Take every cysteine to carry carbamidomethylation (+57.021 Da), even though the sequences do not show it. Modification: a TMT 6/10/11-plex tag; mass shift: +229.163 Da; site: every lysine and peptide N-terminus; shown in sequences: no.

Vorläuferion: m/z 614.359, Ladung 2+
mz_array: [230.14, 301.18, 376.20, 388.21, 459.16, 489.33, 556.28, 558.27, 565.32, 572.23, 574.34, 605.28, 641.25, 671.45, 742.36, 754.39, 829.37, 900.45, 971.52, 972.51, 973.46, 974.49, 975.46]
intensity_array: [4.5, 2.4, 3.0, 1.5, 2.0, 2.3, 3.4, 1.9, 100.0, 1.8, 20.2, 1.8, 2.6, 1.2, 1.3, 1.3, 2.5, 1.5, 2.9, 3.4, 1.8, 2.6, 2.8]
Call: ASAIS(ph)IK
Estimated confidence: 99%
Competing matches: none close
Modified residues: phosphorylation on S5; Theoretical neutral mass: 1226.7041 Da; Matched intensity: 71%; Precursor neutral mass: 1226.703 Da
Ion assignments: b1 at 301.18, y1 at 376.20, b2 at 388.21, y2 at 489.33, y3-H3PO4 at 558.27, precursor-H3PO4++ at 565.32, b5-H3PO4 at 641.25, y4-H3PO4 at 671.45, y5-H3PO4 at 742.36, b6-H3PO4 at 754.39, y6-H3PO4 at 829.37

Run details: The analysed material came from Homo sapiens. Conditions of this sample: material: liver biopsy; clinical group: chronic hepatitis C virus infection; treatment: before and after direct-acting antiviral therapy mixed in TMT plex. Data were collected on Orbitrap Fusion. Low-resolution MS/MS; allow 0.5 m/z on fragment masses.